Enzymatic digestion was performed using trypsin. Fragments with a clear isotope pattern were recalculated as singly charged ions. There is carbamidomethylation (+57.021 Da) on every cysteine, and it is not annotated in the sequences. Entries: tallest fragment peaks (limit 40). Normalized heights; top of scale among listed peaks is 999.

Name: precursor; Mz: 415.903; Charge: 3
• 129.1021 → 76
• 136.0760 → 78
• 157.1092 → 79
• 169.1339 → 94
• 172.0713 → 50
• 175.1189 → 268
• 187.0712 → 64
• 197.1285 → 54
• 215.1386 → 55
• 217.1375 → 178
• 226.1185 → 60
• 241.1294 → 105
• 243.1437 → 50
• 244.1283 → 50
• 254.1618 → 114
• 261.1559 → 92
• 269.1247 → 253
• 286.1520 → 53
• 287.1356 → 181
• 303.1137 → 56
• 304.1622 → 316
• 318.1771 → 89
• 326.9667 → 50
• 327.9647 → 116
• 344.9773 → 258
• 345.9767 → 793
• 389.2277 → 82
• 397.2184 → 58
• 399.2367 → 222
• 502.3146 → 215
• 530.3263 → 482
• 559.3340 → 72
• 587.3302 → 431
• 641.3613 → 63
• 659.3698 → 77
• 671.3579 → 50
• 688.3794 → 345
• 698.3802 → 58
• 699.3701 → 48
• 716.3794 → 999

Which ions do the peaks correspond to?
175.1189 [y1], 304.1622 [y2], 530.3263 [y4], 659.3698 [y5], 254.1618 [b2], 587.3302 [b5], 716.3794 [b6], 157.1092 [y1-H2O], 286.1520 [y2-H2O], 287.1356 [y2-NH3], 399.2367 [y3-H2O], 641.3613 [y5-H2O], 698.3802 [y6-H2O], 699.3701 [y6-NH3], 389.2277 [a3], 559.3340 [a5], 688.3794 [a6], 187.0712 [int. GE], 136.0760 [immonium Y]

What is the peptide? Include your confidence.
  RPYLGEIIER [0.99]

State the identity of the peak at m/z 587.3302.
The ion b5 accounts for m/z 587.3302: the first 5 residues (RPYLG), charge 1+.